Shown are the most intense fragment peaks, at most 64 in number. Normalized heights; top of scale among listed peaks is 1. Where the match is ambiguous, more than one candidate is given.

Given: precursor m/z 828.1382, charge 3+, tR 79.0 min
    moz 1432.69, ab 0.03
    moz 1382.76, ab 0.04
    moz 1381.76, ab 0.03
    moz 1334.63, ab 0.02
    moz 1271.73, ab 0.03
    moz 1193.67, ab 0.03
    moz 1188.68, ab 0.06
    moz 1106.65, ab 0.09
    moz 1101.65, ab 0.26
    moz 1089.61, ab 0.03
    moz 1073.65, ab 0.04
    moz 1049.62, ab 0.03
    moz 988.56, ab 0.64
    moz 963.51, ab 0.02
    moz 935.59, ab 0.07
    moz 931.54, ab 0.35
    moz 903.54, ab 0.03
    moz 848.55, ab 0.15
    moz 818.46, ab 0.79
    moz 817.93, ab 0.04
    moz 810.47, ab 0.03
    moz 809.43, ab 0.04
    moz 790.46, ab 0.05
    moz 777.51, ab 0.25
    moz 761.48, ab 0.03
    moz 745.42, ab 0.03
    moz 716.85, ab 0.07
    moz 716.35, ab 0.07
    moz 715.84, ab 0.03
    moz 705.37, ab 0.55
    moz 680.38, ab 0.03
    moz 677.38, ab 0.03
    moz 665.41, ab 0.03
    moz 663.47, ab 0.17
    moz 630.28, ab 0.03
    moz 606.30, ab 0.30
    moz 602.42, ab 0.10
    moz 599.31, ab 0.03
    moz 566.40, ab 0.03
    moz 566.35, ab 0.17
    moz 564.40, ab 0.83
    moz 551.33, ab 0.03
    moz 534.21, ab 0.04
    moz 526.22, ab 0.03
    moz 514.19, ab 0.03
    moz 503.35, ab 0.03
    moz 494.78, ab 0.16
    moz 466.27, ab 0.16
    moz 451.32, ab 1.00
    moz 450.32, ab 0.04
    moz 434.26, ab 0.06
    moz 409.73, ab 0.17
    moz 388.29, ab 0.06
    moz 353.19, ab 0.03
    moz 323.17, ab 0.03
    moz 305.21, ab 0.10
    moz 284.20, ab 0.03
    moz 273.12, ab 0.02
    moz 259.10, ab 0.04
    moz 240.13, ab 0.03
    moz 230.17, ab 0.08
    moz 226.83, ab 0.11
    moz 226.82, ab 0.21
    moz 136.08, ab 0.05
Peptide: (tmtpro)-EGDVLLGISTSGNSANVIK(tmtpro)
Confidence: 99%
Other possibilities: none close
Monoisotopic mass: 2481.3936 Da
Intensity explained: 74%
Cleavages seen: 17 of 18
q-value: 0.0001
Observed mass: 2481.393 Da
Ions assigned:
m/z 259.10: SGN internal
m/z 273.12: NSA internal
m/z 284.20: LLG internal
m/z 305.21: intact tag
m/z 434.26: b1
m/z 451.32: y1
m/z 564.40: y2
m/z 606.30: b3
m/z 663.47: y3
m/z 677.38: a4
m/z 705.37: b4
m/z 777.51: y4
m/z 790.46: a5
m/z 818.46: b5
m/z 848.55: y5
m/z 903.54: a6
m/z 931.54: b6
m/z 935.59: y6
m/z 988.56: b7
m/z 1049.62: y7
m/z 1073.65: a8
m/z 1089.61: y8-NH3
m/z 1101.65: b8
m/z 1106.65: y8
m/z 1188.68: b9
m/z 1193.67: y9
m/z 1271.73: b10-H2O
m/z 1381.76: y11
m/z 1382.76: y11 M+1

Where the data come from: The digest was prepared with trypsin. Data were collected on Orbitrap Fusion Lumos.